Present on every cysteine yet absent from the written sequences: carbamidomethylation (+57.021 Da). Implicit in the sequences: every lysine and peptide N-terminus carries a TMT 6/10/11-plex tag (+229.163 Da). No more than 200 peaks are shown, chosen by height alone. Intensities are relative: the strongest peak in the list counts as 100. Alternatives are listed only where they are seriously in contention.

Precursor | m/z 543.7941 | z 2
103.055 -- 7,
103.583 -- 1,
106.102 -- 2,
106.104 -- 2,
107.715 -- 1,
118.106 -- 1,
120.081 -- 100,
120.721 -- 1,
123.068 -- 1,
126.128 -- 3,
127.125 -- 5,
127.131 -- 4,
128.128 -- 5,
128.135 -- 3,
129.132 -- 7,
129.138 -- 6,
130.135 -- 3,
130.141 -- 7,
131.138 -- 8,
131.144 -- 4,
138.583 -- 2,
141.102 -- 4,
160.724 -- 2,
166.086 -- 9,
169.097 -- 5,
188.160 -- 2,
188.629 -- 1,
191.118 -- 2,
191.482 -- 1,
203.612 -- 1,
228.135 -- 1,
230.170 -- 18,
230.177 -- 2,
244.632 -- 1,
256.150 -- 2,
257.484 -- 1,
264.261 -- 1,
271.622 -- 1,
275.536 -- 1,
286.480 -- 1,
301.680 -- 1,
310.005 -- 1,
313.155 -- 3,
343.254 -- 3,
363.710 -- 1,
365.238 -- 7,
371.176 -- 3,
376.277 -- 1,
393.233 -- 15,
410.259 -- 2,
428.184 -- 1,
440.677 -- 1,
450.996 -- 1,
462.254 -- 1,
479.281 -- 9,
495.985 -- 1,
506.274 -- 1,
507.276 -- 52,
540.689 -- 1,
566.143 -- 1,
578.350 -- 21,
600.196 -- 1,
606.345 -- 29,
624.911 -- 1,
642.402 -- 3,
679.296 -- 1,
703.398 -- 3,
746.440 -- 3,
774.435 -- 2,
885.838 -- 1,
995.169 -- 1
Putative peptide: YNVPAFF, probability 98%
Modified residues: only the fixed ones
Elemental formula: C52[13C]4H76N9[15N]O12
Calculated monoisotopic mass: 1085.5749 Da
Precursor error: -1.1 ppm
Matched intensity: 84%
Cleavages seen: 6 of 6
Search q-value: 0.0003
From protein: Brahma associated protein 55kD (Bap55, Q7K012)
Location: 149-155
Precursor neutral mass: 1085.574 Da
Order not fixed by the main ion series: none
Assigned peaks: 166.086 is y1; 313.155 is y2; 393.233 is b1; 507.276 is b2; 606.345 is b3; 703.398 is b4; 774.435 is b5; 365.238 is a1; 479.281 is a2; 578.350 is a3; 746.440 is a5; 141.102 is int PA-CO; 169.097 is int PA; 120.081 is F immonium; 230.170 is cleaved tag; 126.128 is tag reporter; 127.125 is tag reporter; 127.131 is tag reporter; 128.128 is tag reporter; 128.135 is tag reporter; 129.132 is tag reporter; 129.138 is tag reporter; 130.135 is tag reporter; 130.141 is tag reporter; 131.138 is tag reporter; 131.144 is tag reporter

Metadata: Derived from Drosophila melanogaster. Recorded for this sample: material: whole embryos; time: 3-5 h after egg laying (post-MZT); extract: iPOND streptavidin pull-down of EdU-labelled nascent chromatin; multiplexed conditions: EdU pulse and thymidine chase replicates. Proteolysis: trypsin. The experiment used HCD for fragmentation.